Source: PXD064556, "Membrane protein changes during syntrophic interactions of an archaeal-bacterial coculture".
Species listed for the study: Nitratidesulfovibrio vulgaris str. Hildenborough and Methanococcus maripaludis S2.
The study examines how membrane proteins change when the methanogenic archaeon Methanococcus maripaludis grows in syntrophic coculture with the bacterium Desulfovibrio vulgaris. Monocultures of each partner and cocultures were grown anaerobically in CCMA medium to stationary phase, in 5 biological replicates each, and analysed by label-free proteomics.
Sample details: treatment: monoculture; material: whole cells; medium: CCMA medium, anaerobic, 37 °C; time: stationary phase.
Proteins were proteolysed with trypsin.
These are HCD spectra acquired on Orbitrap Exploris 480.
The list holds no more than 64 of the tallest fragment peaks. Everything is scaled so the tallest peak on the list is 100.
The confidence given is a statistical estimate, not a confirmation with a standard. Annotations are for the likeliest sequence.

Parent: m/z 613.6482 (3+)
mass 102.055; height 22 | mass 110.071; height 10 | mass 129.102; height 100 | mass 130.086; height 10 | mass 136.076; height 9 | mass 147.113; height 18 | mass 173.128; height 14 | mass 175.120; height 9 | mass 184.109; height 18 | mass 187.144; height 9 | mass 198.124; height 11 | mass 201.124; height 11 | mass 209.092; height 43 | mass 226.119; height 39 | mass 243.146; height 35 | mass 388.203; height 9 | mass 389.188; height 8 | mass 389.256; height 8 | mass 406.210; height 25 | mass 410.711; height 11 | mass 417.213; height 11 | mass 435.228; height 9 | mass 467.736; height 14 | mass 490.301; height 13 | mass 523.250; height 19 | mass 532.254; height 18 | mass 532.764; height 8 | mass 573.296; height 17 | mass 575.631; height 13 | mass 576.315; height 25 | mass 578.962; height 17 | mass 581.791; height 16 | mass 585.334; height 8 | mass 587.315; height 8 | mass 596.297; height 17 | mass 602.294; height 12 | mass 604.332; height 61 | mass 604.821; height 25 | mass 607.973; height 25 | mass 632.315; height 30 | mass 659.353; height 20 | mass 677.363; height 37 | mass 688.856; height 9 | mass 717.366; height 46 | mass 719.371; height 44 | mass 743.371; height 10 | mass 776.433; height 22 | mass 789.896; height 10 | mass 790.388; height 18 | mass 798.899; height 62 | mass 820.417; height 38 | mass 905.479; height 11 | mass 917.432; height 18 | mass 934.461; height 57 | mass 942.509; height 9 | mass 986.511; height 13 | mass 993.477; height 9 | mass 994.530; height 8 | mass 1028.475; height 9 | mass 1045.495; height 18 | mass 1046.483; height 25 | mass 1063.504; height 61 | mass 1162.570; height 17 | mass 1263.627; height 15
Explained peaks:
y1-H2O 129.10
y14++ 798.90
y9 1063.50
y8 934.46
y13++ 717.37
y6 719.37
b2-NH3 226.12
y7 820.42
b6 677.36
b2 243.15
y11++ 632.32
y9-NH3 1046.48
prec-NH3+++ 607.97
b3 406.21
b5 576.32
imm. E 102.06
b7 776.43
b6-H2O 659.35
y9-H2O++ 523.25
y9++ 532.25
y9-H2O 1045.50
y8-NH3 917.43
y14-NH3++ 790.39
y1 147.11
y10 1162.57
y10++ 581.79
y11 1263.63
int. TV-CO 173.13
y8++ 467.74
y15+++ 575.63
y4 490.30
int. TV 201.12
b8 905.48
y7++ 410.71
y1-NH3 130.09
y14-H2O++ 789.90
int. YGIT 435.23
y12++ 688.86
imm. Y 136.08
b3-H2O 388.20
y3 389.26
y5-NH3 587.32
Candidate: NKYGITVENTDNTNKK
Match confidence: 0.99
Mods: none
Mass error: +3.1 ppm
Explained intensity: 75%
Protein's organism: Methanococcus maripaludis
Order not shown by the fragments: D11-N12, N14-K15